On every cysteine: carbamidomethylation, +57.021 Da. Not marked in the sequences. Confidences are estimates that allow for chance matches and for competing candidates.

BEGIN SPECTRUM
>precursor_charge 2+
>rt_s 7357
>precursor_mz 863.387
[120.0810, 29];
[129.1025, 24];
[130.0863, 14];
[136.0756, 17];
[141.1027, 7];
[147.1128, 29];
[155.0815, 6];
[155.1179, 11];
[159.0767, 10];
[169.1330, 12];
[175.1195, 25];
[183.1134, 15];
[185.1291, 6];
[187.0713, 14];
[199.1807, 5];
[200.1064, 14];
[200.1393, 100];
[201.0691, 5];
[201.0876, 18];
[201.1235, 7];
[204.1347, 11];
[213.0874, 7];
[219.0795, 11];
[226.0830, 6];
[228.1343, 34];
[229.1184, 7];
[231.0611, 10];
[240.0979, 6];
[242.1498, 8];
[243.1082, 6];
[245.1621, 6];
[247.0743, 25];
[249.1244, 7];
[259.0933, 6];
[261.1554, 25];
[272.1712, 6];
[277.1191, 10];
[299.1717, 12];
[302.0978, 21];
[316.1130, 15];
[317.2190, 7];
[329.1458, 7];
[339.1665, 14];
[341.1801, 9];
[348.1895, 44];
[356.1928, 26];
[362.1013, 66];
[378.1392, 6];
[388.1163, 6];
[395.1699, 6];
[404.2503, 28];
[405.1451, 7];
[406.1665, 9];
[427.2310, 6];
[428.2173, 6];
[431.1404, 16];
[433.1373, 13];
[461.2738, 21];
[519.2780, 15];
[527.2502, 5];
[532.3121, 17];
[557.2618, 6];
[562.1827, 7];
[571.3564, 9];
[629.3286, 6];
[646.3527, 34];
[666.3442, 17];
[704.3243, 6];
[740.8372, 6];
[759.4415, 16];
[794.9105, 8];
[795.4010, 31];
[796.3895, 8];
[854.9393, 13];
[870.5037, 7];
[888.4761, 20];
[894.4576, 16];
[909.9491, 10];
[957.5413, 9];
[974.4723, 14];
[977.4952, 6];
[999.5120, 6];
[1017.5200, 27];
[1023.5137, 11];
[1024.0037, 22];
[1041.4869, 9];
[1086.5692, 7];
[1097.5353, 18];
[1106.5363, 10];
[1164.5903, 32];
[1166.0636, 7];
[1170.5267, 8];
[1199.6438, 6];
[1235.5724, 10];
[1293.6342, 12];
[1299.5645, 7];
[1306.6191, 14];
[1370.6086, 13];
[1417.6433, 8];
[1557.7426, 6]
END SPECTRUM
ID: MDDAEFEEINALSGGK
Confidence in the match: confident
Mods: none | Molecular formula: C72H112N18O29S | Calculated monoisotopic mass: 1724.7563 Da | Explained intensity: 40% | Backbone bonds with an ion: 14 of 15 | Protein match: ATP synthase subunit s-like protein (CELE_Y53G8AR.8, Q9N3G1) | Residues whose order the peaks leave open: M1-D2
Peak labels:
ion	m/z
Imm-F	120.0810
y1-H2O+	129.1025
y1-NH3+	130.0863
y1+	147.1128
y2+	204.1347
a2+	219.0795
b2+	247.0743
y3+	261.1554
internal INA	299.1717
internal DDA	302.0978
internal DAE	316.1130
y4+	348.1895
b3+	362.1013
a4+	405.1451
internal EINA	428.2173
internal DDAE	431.1404
b4+	433.1373
y5+	461.2738
y6+	532.3121
b5+	562.1827
y7-NH3+	629.3286
y7+	646.3527
y8+	759.4415
y9+	888.4761
y10-H2O+	999.5120
y10+	1017.5200
y11+	1164.5903
y12+	1293.6342
Probable co-eluting peptide: NIQAEEM(+15.99)VEFDSGIK (2+), giving b2+ 228.1343, y3+ 317.2190, b3+ 356.1928, y4+ 404.2503, b4+ 427.2310, y5+ 519.2780, y6+ 666.3442, y8+ 894.4576, y9+ 1041.4869, y12+ 1370.6086

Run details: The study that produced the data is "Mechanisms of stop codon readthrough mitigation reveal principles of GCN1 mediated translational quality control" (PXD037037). The study's record names Caenorhabditis elegans and Homo sapiens. The proteins underwent trypsin digestion. The instrument was Q Exactive HF, and the fragmentation method was HCD.